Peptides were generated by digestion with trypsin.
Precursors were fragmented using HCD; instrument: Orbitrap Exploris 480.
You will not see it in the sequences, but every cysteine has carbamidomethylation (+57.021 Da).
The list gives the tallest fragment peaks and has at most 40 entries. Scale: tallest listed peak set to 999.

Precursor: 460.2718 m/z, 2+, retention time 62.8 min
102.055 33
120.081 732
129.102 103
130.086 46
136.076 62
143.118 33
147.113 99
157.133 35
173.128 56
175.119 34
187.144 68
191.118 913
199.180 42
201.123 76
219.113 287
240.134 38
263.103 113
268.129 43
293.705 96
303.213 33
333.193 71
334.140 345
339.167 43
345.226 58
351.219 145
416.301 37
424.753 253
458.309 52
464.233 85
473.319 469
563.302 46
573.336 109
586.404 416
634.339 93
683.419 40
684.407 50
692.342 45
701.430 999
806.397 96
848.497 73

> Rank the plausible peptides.
AFDLGLRK
Confidence: 0.99
Alternative assignments: n/a

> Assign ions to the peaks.
701.430 [y6]; 191.118 [a2]; 120.081 [imm(F)]; 473.319 [y4]; 586.404 [y5]; 334.140 [b3]; 219.113 [b2]; 424.753 [y7²⁺]; 351.219 [y6²⁺]; 263.103 [internal FD]; 129.102 [y1-H2O]; 147.113 [y1]; 293.705 [y5²⁺]; 848.497 [y7]; 684.407 [y6-NH3]; 130.086 [y1-NH3]; 683.419 [y6-H2O]; 416.301 [y3]; 303.213 [y2]

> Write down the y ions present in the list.
y1, y2, y3, y4, y5, y6 and y7.

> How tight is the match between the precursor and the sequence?
That is an error of +0.4 ppm, since the calculated m/z is 460.2716.

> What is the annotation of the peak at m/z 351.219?
That's y6²⁺ at m/z 351.219, in other words the last 6 residues (DLGLRK), charge 2+.